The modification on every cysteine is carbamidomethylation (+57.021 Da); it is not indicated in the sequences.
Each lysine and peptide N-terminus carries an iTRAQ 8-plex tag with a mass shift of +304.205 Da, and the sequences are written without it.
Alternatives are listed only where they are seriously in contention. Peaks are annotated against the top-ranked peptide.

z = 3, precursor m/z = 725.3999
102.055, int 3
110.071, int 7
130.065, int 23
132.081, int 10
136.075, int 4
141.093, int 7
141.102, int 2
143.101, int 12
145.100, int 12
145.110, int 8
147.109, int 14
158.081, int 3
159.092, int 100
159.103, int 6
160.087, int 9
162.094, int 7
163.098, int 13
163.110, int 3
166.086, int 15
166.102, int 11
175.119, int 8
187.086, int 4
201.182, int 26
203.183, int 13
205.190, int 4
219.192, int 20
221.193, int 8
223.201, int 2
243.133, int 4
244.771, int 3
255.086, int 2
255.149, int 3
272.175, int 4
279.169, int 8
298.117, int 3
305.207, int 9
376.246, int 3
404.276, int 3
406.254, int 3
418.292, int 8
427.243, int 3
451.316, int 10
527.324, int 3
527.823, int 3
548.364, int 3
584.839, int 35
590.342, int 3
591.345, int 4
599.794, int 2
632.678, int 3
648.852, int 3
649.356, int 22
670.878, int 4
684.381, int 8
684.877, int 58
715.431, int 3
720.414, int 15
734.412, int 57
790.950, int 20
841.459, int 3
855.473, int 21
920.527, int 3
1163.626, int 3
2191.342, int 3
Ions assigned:
166.086  y1 +F
279.169  y2 +L
406.254  b1 +T
527.324  b4^2 +NTK
584.839  b5^2 +D
649.356  b6^2 +E
684.877  b7^2 +A
734.412  b8^2 +V
790.950  b9^2 +L
855.473  b10^2 +E
243.133  int(LE)
102.055  imm E
159.092  imm W
527.823  b4^2 isotope
Candidate peptides:
#1 TNTKDEAVLEWLF [0.99]
Formula: C86[13C]14H156N22[15N]2O29
Calculated mass: 2173.1880 Da
Share of listed intensity explained: 50%
From protein: Rho termination factor-like N-terminal domain-containing protein (MAE_06000, B0JPB1)
Location: 402-414
Neutral mass: 2173.178 Da
Specificity: one end was not made by the enzyme
Order taken from the database: N2-K4

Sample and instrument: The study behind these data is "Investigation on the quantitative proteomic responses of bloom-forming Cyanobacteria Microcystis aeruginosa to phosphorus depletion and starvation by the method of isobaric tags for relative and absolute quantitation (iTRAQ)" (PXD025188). Sampled organism(s): Microcystis aeruginosa. The study asks how phosphorus limitation changes the proteome of the bloom-forming cyanobacterium Microcystis aeruginosa FACHB-905 and its microcystin production. Cultures were grown for 7 days at 5.4, 0.054 or 0 mg/L phosphorus, and biological replicates were combined in one 8-plex iTRAQ experiment. The runs are the 15 SCX fractions of that single labelled mixture. Sample details: strain: FACHB-905; material: cells; medium: BG-11 with varied phosphorus; time: 7 days; mixed conditions: phosphorus 5.4 mg/L (2 replicates), 0.054 mg/L (3 replicates), 0 mg/L (3 replicates); fraction: SCX fraction 6. Proteolysis was carried out with trypsin. The measurements used Q Exactive HF as the mass spectrometer and HCD for fragmentation.